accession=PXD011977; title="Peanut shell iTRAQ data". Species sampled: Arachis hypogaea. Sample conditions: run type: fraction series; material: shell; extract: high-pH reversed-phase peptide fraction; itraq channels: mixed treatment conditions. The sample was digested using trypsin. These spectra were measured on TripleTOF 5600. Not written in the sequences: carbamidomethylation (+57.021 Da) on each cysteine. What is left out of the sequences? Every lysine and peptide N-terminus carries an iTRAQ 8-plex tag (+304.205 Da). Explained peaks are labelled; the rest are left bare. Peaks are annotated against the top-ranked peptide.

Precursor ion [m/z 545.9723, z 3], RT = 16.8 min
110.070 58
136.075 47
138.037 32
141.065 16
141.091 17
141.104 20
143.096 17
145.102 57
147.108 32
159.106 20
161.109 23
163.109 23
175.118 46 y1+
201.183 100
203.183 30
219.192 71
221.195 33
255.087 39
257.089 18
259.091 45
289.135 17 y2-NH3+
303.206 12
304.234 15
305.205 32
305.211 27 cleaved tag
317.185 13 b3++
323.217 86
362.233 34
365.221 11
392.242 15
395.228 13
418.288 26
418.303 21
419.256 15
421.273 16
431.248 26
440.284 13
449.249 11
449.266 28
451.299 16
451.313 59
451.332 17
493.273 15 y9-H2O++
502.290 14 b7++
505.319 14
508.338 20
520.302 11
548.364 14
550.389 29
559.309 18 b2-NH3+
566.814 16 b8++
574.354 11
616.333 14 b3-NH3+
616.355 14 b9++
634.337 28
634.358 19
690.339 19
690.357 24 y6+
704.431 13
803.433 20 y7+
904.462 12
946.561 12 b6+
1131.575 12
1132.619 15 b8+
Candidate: RDGVTLGEVVMR, probable
Modified residues: only the fixed ones; Molecular formula: C62[13C]7H122N21[15N]O21S; Source protein: Acyl-activating enzyme 5, peroxisomal (Ahy_A07g032342, A0A445C6T5); Neutral mass: 1634.895 Da; Residues whose order the peaks leave open: R1-G3, V4-T5, V10-M11